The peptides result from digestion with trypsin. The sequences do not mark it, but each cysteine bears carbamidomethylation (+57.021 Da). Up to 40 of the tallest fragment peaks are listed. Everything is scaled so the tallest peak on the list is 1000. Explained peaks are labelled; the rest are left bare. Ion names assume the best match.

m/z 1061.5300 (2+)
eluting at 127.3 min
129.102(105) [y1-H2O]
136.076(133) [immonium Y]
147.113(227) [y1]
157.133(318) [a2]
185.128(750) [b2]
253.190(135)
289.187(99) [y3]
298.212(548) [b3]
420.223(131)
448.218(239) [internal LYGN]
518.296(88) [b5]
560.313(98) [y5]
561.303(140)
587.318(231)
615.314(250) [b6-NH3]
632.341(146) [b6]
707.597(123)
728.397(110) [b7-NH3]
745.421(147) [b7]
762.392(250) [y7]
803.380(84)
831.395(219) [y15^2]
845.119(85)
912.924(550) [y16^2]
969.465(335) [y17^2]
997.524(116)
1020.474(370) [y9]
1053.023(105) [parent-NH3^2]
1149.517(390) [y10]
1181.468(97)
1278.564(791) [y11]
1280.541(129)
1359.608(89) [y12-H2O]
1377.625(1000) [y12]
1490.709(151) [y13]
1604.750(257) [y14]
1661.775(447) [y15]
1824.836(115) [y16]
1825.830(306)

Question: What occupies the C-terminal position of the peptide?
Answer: It is lysine (K).

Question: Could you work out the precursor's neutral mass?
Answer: Applying (m/z − 1.00728) × 2 yields 2121.045 Da.

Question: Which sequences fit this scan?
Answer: ALLYGNIVEEEEAMRDAAK (prob. 0.99)

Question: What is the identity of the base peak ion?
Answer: The annotation at m/z 1377.625 is y12, which stands for the last 12 residues (VEEEEAMRDAAK), charge 1+.

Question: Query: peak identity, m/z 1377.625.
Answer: Peak at m/z 1377.625, assigned y12: the last 12 residues (VEEEEAMRDAAK), charge 1+.